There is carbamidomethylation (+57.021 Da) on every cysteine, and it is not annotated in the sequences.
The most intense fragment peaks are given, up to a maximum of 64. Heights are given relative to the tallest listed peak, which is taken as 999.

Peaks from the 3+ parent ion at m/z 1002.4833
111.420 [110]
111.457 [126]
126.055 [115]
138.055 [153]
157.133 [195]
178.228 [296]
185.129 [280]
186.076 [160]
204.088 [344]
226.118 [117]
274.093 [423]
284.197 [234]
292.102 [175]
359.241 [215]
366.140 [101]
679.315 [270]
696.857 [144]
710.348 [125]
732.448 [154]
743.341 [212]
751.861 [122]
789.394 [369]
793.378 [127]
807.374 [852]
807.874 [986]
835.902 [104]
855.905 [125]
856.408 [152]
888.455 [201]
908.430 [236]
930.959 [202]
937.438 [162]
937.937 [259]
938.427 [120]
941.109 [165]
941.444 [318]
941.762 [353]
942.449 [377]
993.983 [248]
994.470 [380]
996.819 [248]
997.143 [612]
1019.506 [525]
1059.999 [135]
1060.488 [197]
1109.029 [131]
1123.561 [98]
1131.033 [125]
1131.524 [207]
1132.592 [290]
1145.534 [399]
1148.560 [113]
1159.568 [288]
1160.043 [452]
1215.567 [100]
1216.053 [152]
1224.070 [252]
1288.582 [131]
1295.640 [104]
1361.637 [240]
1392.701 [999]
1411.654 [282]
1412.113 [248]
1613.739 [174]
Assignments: 359.24 -> y3 +LAR; 789.39 -> y6 +WED; 888.46 -> y7 +V; 1019.51 -> y8 +M; 1132.59 -> y9 +I; 1295.64 -> y10 +Y; 1392.70 -> y11 +P; 696.86 -> y11^2+; 930.96 -> y15^2+; 1148.56 -> y20^2+; 1224.07 -> y21^2+ +E[Cation:Na]; 1361.64 -> y23^2+ +FQ; 941.11 -> y24^3+ +V; 185.13 -> b2 +AI; 284.20 -> b3 +V; 710.35 -> b6 +FQE[Cation:Na]; 1145.53 -> b11; 679.32 -> b13^2+ +PD; 743.34 -> b14^2+ +Q; 1613.74 -> b15 +Q; 807.37 -> b15^2+; 855.91 -> b16^2+ +P; 937.44 -> b17^2+ +Y; 993.98 -> b18^2+ +I; 1109.03 -> b20^2+ +MV; 1215.57 -> y21-NH3^2+; 157.13 -> a2; 996.82 -> prec-NH3^3+; 226.12 -> int. QP; 807.87 -> b15^2+ isotope; 856.41 -> b16^2+ isotope; 937.94 -> b17^2+ isotope; 941.44 -> y24^3+ isotope
Leading candidate: AIVFQEGPGSHPDQQPYIMVWEDLAR plus a sodium ion in place of a proton (+21.982 Da), site not determined 0.90
Precursor neutral mass: 3004.428 Da

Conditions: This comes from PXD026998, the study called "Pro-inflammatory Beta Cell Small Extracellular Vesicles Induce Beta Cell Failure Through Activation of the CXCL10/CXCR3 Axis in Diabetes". The origin of the sample is Mus musculus. Sample details: strain: MIN6; material: small extracellular vesicles from beta cells. The proteins had been digested by trypsin. Mass spectrometer: Orbitrap Fusion Lumos. Fragmentation method: HCD.